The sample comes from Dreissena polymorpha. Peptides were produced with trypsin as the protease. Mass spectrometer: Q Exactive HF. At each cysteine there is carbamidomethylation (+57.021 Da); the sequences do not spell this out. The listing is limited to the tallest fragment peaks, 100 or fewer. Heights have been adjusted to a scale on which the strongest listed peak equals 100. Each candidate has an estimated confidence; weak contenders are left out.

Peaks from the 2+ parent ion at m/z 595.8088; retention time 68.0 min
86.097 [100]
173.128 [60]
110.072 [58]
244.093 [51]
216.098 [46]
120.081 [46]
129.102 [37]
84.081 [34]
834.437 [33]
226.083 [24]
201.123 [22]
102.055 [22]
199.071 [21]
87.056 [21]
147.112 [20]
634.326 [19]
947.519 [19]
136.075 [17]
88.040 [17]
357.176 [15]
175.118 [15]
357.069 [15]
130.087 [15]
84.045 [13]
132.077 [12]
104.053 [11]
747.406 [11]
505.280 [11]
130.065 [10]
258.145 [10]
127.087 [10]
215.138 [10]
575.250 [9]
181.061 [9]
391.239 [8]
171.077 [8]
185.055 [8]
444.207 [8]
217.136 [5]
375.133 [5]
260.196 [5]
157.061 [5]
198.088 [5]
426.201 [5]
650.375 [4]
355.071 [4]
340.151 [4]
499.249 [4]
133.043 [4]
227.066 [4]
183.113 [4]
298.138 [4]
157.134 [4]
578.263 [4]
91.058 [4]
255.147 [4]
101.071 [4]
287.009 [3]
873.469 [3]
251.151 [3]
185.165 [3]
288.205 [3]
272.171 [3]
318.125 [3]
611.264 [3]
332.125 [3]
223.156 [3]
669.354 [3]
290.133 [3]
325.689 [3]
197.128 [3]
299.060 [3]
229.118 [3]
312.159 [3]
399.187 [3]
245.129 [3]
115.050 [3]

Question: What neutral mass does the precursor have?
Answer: 1189.603 Da, found by subtracting 1.00728 from the m/z and multiplying the difference by 2.

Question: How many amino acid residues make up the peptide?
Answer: 10 residues.

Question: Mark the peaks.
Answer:
y1 147.112
y2 260.196
y3 391.239
y4 505.280
y5 634.326
y6 747.406
y7 834.437
y8 947.519
b2 244.093
b3 357.176
b4 444.207
y1-18 129.102
y1-17 130.087
b2-18 226.083
b2-17 227.066
b3-17 340.151
b4-18 426.201
a1 87.056
a2 216.098
int LS-28 173.128
int LS-18 183.113
int LS 201.123
int ML-28 217.136
int ML 245.129
int ENM 375.133
immonium E-18 84.045
immonium K-17 84.081
immonium L/I 86.097
immonium E 102.055
immonium M 104.053

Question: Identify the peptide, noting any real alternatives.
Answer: NELSIENMLK
ID confidence: confident, 99%

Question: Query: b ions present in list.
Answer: b2, b3 and b4.

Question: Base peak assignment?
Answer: That peak, m/z 86.097, is immonium L/I: the immonium ion of leucine or isoleucine.